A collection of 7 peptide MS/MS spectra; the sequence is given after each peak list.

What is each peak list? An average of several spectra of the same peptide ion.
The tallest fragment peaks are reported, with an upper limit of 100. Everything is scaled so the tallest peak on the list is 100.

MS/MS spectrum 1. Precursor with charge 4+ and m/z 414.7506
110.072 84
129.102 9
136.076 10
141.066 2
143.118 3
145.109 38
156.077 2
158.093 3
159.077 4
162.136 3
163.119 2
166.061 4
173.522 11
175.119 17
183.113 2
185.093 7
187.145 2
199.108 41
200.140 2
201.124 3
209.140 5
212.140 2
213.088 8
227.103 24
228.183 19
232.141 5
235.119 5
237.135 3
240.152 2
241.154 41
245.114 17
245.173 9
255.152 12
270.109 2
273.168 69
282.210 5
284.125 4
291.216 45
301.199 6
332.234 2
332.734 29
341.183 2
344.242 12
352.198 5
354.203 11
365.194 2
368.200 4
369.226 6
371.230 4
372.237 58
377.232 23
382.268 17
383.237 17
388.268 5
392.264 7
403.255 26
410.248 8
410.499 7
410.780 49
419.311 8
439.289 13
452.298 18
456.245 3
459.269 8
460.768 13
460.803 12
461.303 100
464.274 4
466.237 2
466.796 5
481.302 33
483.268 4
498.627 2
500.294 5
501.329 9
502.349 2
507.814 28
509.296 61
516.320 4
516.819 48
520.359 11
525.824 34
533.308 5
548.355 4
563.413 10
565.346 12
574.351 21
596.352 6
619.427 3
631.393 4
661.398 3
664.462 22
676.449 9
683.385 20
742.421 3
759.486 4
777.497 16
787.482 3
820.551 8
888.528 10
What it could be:
  [iTRAQ4plex]-QVHPETGVTK[iTRAQ4plex]K[iTRAQ4plex] [99%]
Marked peaks:
immonium H 110.072
internal TG-18 141.066
tag ion 145.109
internal TG 159.077
internal VT-18 183.113
internal PE-28 199.108
internal VT 201.124
internal VH-28 209.140
internal PE 227.103
internal HP 235.119
internal VH 237.135
a1 245.173
b3^2 255.152
b1 273.168
y2^2 282.210
y1 291.216
y3^2 332.734
a2 344.242
b5^2 368.200
b2 372.237
y4^2 382.268
y8^3 383.237
p-18^4 410.248
p-17^4 410.499
y5^2 410.780
y6-18^2 452.298
y6^2 461.303
a3 481.302
b3 509.296
y7-18^2 516.819
y7^2 525.824
y2 563.413
y8-18^2 565.346
y8^2 574.351
y3 664.462
b10^2 683.385
y5 820.551

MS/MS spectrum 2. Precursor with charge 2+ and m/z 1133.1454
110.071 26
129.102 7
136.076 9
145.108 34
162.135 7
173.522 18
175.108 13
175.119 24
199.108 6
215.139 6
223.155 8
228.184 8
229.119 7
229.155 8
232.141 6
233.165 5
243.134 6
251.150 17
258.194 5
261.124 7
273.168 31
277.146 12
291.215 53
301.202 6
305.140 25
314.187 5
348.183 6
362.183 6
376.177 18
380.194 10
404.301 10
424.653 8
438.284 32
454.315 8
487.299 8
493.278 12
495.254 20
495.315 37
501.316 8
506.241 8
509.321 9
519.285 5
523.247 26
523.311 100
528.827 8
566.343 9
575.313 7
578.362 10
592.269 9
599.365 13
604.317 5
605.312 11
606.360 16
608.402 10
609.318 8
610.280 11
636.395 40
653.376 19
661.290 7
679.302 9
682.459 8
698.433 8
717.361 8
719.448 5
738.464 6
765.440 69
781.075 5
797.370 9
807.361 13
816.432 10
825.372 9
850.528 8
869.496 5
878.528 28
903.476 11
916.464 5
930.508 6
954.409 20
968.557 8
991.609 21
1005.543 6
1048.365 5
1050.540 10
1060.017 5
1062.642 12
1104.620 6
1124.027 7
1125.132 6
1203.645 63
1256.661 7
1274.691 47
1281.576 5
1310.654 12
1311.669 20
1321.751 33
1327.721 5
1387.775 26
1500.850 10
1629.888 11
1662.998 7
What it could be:
  [iTRAQ4plex]-QLHIEILAPTYNQIQIAR [99%]
Marked peaks:
immonium H 110.071
immonium Y 136.076
tag ion 145.108
y1 175.119
b1 273.168
internal HIE-18 362.183
internal HIE 380.194
y4 487.299
internal LHIE 493.278
a3 495.315
b3 523.311
a4 608.402
b4 636.395
internal PTYNQI 717.361
b5 765.440
a6 850.528
b6 878.528
b7 991.609
y8 1005.543
b8 1062.642
y10 1203.645
y11-18 1256.661
y11 1274.691
y12 1387.775
y13 1500.850
y14 1629.888

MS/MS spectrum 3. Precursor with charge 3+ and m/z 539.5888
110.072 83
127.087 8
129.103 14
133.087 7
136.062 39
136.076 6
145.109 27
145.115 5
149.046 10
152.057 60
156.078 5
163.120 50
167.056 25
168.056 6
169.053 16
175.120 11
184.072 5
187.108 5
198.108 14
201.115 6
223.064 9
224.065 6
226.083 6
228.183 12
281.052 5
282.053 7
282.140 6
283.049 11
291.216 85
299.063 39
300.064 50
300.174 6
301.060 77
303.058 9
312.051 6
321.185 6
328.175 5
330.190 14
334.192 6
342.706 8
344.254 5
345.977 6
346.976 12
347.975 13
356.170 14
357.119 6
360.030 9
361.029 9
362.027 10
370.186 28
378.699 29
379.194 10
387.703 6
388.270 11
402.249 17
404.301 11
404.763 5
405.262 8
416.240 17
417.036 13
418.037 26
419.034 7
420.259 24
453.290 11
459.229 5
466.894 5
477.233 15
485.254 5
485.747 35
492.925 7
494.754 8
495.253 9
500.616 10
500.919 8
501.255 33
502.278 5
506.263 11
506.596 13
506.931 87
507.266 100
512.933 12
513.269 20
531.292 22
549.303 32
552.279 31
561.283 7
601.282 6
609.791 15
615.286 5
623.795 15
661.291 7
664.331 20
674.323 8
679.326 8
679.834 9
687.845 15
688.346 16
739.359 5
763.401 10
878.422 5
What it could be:
  [iTRAQ4plex]-RDS[Phospho]RDVDEEK[iTRAQ4plex] [99%]
Marked peaks:
tag ion 145.109
y1 291.216
b4-98^2 321.185
b5-98^2 378.699
b5-98^2 iso1 379.194
y2-18 402.249
b2 416.240
y2 420.259
b7-98^2 485.747
p-98^3 506.931
p-98^3 iso1 507.266
y3-18 531.292
y3 549.303
y8-98^2 552.279
y9-98^2 609.791
y4 664.331
y5 763.401
y6 878.422

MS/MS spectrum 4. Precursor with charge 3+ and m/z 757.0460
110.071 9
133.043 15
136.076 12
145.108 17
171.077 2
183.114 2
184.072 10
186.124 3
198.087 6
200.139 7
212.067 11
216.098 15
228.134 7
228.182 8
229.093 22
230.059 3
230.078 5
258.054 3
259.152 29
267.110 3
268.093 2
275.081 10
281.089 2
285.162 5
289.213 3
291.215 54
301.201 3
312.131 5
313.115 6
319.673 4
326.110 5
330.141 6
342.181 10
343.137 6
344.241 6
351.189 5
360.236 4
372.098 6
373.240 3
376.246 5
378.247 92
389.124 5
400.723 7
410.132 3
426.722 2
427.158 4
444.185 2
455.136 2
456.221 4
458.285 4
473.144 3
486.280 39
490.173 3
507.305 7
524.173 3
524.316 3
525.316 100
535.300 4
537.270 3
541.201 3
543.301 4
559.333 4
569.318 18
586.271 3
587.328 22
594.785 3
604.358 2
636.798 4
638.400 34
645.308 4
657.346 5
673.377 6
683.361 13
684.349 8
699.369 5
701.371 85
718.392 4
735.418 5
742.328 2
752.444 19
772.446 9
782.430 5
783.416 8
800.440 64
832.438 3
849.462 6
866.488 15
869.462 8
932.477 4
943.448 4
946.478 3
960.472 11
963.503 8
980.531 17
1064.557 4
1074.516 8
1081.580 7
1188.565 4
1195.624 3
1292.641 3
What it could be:
  [iTRAQ4plex]-NINTNVC[Carbamidomethyl]NNTNNNLFSK[iTRAQ4plex] [99%]
Marked peaks:
immonium C(cam) 133.043
tag ion 145.108
internal NT-18 198.087
internal IN-28 200.139
internal NT 216.098
internal IN 228.134
internal NN 229.093
b1 259.152
internal C[Carbamidomethyl]N 275.081
y1 291.215
internal NTN-18 312.131
internal NTN 330.141
internal NNL 342.181
internal NNN 343.137
a2 344.241
y2-18 360.236
y2 378.247
internal C[Carbamidomethyl]NN 389.124
internal NNTN 444.185
internal NNNL 456.221
a3 458.285
b3 486.280
internal C[Carbamidomethyl]NNT 490.173
y3-18 507.305
y3 525.316
a4 559.333
b4-18 569.318
b4 587.328
y4 638.400
a5 673.377
b5-18 683.361
b5-17 684.349
b5 701.371
y5-17 735.418
y5 752.444
a6 772.446
b6-18 782.430
b6-17 783.416
b6 800.440
y6-17 849.462
y6 866.488
a7 932.477
b7-17 943.448
b7 960.472
y7-17 963.503
y7 980.531
y8-17 1064.557
b8 1074.516
y8 1081.580
b9 1188.565
y9 1195.624
y10-17 1292.641

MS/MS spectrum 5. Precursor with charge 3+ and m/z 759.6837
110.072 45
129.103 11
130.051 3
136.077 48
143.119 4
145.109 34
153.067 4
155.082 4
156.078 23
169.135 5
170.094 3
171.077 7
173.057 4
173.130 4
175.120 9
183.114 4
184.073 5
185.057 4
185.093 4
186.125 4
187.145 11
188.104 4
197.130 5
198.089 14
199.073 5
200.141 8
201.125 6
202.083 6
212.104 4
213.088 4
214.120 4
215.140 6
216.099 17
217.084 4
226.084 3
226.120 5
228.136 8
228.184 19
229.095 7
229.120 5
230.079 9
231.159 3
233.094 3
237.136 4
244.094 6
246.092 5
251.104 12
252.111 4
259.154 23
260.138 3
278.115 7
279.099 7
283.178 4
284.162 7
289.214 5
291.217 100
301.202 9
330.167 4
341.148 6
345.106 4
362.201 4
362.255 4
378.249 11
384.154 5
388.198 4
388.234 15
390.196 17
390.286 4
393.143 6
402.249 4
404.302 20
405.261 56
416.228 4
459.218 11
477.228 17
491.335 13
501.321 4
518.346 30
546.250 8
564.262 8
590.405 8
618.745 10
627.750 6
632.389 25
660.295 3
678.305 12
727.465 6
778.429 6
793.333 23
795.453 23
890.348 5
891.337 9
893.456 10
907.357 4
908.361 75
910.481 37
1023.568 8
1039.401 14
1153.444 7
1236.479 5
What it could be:
  [iTRAQ4plex]-NMSSNDDMNTIDYNLNK[iTRAQ4plex] [99%]
Marked peaks:
immonium Y 136.077
tag ion 145.109
internal SN-18 184.073
internal TI-28 187.145
internal NT-28 188.104
internal TI-18 197.130
internal NT-18 198.089
internal NL-28 200.141
internal ID-28 201.125
internal SN 202.083
internal TI 215.140
internal NT 216.099
internal NL 228.136
internal ID 229.120
internal ND 230.079
a1 231.159
internal MN 246.092
internal DY-28 251.104
internal DY-28 iso1 252.111
b1 259.154
internal YN 278.115
internal DY 279.099
y1 291.217
internal TID 330.167
internal NDD 345.106
a2 362.201
y2-17 388.234
b2 390.196
internal DYN 393.143
y2 405.261
b3-18 459.218
b3 477.228
y3-17 501.321
y3 518.346
b4-18 546.250
b4 564.262
y4 632.389
b5-18 660.295
b5 678.305
y5-17 778.429
b6 793.333
y5 795.453
b7-18 890.348
b7-17 891.337
y6-17 893.456
b7 908.361
y6 910.481
y7 1023.568
b8 1039.401
b9 1153.444
b10-18 1236.479

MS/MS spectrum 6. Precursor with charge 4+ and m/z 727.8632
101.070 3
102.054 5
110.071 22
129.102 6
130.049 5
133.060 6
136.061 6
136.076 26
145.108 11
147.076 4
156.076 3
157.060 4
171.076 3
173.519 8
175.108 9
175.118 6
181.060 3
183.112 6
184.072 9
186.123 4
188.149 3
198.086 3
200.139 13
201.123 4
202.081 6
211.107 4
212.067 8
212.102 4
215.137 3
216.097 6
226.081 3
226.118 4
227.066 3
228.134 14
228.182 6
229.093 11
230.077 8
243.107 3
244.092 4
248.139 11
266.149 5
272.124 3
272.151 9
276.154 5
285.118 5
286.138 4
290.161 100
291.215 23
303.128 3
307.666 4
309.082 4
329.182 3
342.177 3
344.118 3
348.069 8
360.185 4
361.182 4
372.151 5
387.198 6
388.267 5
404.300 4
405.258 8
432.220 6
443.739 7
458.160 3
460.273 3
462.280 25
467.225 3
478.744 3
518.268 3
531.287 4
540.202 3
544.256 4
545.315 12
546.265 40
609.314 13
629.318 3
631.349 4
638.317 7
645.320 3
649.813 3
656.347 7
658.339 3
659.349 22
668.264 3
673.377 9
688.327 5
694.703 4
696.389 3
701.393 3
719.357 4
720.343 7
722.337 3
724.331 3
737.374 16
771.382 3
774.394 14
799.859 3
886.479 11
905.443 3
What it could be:
  [iTRAQ4plex]-SEANINISSNTLNINDNNVQM[Oxidation]GNK[iTRAQ4plex] [90%]
Marked peaks:
immonium Q 101.070
immonium E 102.054
tag ion 145.108
internal SNT-18 285.118
y1 291.215
internal SNT 303.128
internal NTL 329.182
internal NIN 342.177
internal NDN 344.118
b2 361.182
y2 405.258
b3 432.220
internal NDNN 458.160
y3 462.280
a4 518.268
y4-64 545.315
b4 546.265
y4 609.314
a5 631.349
b5 659.349
y5-64 673.377
y5-17 720.343
y5 737.374
b7 886.479

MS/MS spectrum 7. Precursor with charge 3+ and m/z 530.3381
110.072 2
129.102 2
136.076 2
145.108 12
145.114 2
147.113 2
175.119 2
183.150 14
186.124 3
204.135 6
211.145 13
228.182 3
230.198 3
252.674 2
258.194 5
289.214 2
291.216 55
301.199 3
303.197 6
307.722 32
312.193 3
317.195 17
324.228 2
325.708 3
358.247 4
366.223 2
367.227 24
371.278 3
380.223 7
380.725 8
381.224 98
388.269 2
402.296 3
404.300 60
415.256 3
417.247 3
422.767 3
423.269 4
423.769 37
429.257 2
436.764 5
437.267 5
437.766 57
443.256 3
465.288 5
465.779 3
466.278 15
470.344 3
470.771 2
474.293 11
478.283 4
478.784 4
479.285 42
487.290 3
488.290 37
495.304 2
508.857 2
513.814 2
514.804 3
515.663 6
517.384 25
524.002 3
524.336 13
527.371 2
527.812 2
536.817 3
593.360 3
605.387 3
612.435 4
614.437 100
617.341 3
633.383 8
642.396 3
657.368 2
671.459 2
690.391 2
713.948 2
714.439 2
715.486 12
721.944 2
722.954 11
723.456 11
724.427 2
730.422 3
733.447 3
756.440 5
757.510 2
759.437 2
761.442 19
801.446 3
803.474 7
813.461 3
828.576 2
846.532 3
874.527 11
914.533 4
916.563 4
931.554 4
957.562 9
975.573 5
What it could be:
  [iTRAQ4plex]-SK[iTRAQ4plex]EQLTPLIK[iTRAQ4plex] [99%]
Marked peaks:
tag ion 145.108
internal PL-28 183.150
internal PL 211.145
b2^2 252.674
y1 291.216
y4^2 307.722
internal LTP 312.193
b3^2 317.195
internal PLI 324.228
y5^2 358.247
b4^2 381.224
y2 404.300
b5-17^2 429.257
b5^2 437.766
b6-18^2 479.285
b6^2 488.290
y3 517.384
p-18^3 524.336
b7-18^2 527.812
b7^2 536.817
b8^2 593.360
a3 605.387
y4 614.437
b3 633.383
y5 715.486
a4 733.447
b4 761.442
y6 828.576
a5 846.532
b5 874.527
b6-18 957.562
b6 975.573

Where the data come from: Biological source: Plasmodium falciparum. Dissociation method: HCD.